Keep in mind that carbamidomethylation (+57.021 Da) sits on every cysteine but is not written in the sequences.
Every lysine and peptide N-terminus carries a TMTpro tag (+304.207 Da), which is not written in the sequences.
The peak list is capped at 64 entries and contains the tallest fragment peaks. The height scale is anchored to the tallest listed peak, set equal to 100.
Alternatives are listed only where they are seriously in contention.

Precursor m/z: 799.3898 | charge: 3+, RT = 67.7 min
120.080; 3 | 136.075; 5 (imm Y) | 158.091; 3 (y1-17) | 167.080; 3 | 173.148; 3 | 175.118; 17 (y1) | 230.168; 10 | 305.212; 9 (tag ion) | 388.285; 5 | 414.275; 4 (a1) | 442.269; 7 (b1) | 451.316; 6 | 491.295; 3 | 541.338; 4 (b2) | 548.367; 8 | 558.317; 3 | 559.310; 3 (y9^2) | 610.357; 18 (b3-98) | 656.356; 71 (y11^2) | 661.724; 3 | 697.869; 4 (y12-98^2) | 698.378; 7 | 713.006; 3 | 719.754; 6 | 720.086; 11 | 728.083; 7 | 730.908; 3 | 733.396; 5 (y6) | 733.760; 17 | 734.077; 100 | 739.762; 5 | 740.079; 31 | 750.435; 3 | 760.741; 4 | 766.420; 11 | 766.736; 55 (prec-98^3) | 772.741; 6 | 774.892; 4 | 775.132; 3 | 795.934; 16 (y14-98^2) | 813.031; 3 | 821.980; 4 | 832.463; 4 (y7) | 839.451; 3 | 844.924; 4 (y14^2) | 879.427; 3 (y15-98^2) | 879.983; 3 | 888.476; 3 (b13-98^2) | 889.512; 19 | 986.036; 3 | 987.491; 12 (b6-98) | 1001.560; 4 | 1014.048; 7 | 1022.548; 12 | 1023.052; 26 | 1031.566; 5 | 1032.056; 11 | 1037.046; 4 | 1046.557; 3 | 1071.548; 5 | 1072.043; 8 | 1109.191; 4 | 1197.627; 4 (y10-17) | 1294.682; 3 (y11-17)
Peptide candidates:
#1 HVS[Phospho]PVT[Phospho]PPREVPIYANR: very high
Modifications: phosphorylation on S3 and phosphorylation on T6
Theoretical neutral mass: 2395.1775 Da
Share of listed intensity explained: 40%
Bond coverage: 8 of 16
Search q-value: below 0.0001
Residues whose order the peaks leave open: P4-T6, R9-E10, P12-N16

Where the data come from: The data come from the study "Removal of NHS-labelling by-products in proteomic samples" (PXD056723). The study's record names Homo sapiens and Bos taurus. The study develops a post-labelling treatment to reverse over-labelling of serine, threonine and tyrosine residues by NHS-ester isobaric (TMT) reagents, aiming to improve identification and quantitation. A BSA/casein digest was treated with methanol, ammonium hydroxide, hydroxylamine or methylamine, and TMTpro-labelled Expi293 human cell peptides were quenched with Tris, hydroxylamine or methylamine, then pooled and phospho-enriched to test compatibility with phosphopeptides. Experimental condition: strain: Expi293; material: cell line tryptic peptides; treatment: pooled quench conditions; extract: phosphopeptide enriched (Zr IMAC); pooled channels: Tris, hydroxylamine, methylamine quench. Digestion protease: trypsin. Instrument: Orbitrap Ascend; fragmentation: HCD.